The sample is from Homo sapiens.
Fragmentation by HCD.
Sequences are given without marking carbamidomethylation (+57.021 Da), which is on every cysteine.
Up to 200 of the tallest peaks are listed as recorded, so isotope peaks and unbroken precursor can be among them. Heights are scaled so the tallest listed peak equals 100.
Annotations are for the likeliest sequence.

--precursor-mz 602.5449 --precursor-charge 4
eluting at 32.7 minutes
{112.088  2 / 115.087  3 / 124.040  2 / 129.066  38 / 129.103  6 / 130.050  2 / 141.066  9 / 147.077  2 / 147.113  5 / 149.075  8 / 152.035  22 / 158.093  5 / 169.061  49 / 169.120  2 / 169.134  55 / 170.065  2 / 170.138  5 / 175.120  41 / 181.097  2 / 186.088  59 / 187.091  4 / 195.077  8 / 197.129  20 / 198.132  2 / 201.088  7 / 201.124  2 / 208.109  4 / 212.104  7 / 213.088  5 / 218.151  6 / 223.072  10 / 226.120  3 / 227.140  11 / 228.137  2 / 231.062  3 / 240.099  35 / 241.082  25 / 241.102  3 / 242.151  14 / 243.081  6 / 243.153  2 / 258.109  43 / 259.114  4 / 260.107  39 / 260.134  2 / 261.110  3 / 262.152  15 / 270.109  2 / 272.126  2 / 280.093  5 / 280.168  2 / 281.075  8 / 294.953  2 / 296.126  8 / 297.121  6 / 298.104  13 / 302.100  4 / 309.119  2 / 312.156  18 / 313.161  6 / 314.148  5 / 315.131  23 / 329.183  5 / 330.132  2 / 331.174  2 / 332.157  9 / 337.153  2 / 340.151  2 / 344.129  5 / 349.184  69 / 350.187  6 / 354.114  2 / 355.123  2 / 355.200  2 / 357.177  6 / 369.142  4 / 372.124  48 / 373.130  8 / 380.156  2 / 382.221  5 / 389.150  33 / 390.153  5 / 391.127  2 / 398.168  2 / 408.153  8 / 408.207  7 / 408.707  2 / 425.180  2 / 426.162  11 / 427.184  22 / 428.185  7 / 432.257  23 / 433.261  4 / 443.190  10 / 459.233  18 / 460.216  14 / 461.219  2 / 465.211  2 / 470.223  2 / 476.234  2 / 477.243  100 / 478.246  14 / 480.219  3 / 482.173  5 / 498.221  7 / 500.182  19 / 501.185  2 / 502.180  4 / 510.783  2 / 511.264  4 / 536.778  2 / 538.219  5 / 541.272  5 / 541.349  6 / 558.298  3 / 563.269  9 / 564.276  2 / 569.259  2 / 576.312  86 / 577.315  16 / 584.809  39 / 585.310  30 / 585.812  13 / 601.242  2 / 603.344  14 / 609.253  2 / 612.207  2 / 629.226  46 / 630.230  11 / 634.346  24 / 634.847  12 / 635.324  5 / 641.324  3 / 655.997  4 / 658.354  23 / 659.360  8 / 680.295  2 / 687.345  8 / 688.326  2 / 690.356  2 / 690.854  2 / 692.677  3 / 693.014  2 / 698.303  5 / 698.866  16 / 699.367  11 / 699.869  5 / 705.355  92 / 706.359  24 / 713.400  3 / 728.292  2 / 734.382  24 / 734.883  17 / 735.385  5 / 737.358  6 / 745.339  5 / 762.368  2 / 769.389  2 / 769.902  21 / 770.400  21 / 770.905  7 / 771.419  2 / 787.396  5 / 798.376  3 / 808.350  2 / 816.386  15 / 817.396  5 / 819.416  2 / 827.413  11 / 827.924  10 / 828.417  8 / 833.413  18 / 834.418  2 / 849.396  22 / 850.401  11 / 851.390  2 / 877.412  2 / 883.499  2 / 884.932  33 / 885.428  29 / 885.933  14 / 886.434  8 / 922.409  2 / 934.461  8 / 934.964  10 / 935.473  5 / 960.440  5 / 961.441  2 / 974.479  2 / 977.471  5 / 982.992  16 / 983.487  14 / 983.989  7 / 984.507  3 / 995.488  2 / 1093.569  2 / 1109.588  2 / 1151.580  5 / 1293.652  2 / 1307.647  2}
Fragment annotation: imm R-NH3 112.088, a2 158.093, b2-NH3 169.061, b2-NH3 13C 170.065, y1 175.120, b2 186.088, b2 13C 187.091, internal-DAA 258.109, internal-DAA 13C 259.114, internal-AAE 272.126, b3-H2O 297.121, b3-NH3 298.104, internal-DDA 302.100, internal-PVD 312.156, internal-PVD 13C 313.161, b3 315.131, internal-VDD 330.132, internal-PEK 355.200, internal-PQR 382.221, b4-H2O 425.180, b4-NH3 426.162, internal-PVDD 427.184, internal-PVDD 13C 428.185, y3 432.257, y3 13C 433.261, b4 443.190, internal-PVDDA 498.221, internal-PQRE 511.264, internal-PVDDAA 569.259, y9^2+ 584.809, y9^2+ 13C 585.310, y9^2+ 13C2 585.812, y10^2+ 634.346, y10^2+ 13C 634.847, y5-NH3 641.324, y5 658.354, y5 13C 659.360, y11-NH3^2+ 690.356, y11-NH3^2+ 13C 690.854, y11^2+ 698.866, y11^2+ 13C 699.367, y11^2+ 13C2 699.869, y12^2+ 734.382, y12^2+ 13C 734.883, y12^2+ 13C2 735.385, internal-PQREPE 737.358, y6-H2O 769.389, y13^2+ 769.902, y13^2+ 13C 770.400, y13^2+ 13C2 770.905, y6 787.396, y14^2+ 827.413, y15^2+ 884.932, y15^2+ 13C 885.428, y15^2+ 13C2 885.933, y15^2+ 13C3 886.434, y16^2+ 934.461, y16^2+ 13C 934.964, y16^2+ 13C2 935.473, y17-NH3^2+ 974.479, y17^2+ 982.992, y17^2+ 13C 983.487, y17^2+ 13C2 983.989, y9-NH3 1151.580
Candidates, best first:
#1 GQEQPVDDAAEVPQREPEKER | 0.99
Measured neutral mass: 2406.150 Da